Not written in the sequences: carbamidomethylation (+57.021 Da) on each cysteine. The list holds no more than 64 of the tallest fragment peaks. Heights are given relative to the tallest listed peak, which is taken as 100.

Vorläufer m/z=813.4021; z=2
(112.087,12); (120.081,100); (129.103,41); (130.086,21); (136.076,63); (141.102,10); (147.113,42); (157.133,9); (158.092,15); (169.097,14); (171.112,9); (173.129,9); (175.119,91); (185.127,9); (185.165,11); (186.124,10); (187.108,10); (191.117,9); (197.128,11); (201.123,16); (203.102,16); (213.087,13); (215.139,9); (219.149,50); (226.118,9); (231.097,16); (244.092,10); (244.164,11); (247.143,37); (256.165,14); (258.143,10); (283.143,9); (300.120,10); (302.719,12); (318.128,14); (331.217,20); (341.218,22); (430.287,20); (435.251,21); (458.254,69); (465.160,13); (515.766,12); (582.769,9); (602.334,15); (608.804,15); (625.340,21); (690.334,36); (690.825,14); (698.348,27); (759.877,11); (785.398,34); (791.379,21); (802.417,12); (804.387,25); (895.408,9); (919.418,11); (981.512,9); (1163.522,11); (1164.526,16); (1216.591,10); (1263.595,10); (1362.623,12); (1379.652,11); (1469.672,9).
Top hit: FVYGEDIAEAAERR 0.99
Modified residues: none; Elemental formula: C71H108N20O24; Precursor error: +3.1 ppm; Matched intensity: 53%; Backbone bonds with an ion: 9 of 13; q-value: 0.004; Source protein: Asparagine--tRNA ligase, cytoplasmic (nars-1, Q19722); Position in protein: 410-423; Order taken from the database: F1-V2, G4-E5, A10-E12
Peak labels: 112.09 immonium R-NH3 | 120.08 immonium F | 136.08 immonium Y | 157.13 internal-IA-CO | 158.09 y1-NH3 | 175.12 y1 | 185.13 internal-IA | 219.15 a2 | 247.14 b2 | 331.22 y2 | 458.25 y8^2 | 465.16 internal-YGED | 515.77 y9^2 | 602.33 y5 | 608.80 y11^2 | 690.33 y12^2 | 785.40 y7-NH3 | 802.42 y7 | 804.39 prec-H2O^2 | 895.41 b8 | 1216.59 y11 | 1362.62 y12-NH3 | 1379.65 y12

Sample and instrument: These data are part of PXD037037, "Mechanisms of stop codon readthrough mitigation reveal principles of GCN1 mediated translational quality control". The study's record names Caenorhabditis elegans and Homo sapiens. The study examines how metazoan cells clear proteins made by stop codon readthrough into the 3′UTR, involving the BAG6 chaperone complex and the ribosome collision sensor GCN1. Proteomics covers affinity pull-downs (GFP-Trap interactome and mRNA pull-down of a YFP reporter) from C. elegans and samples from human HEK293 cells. The proteins underwent trypsin digestion. Which instrument and fragmentation? Q Exactive HF and HCD.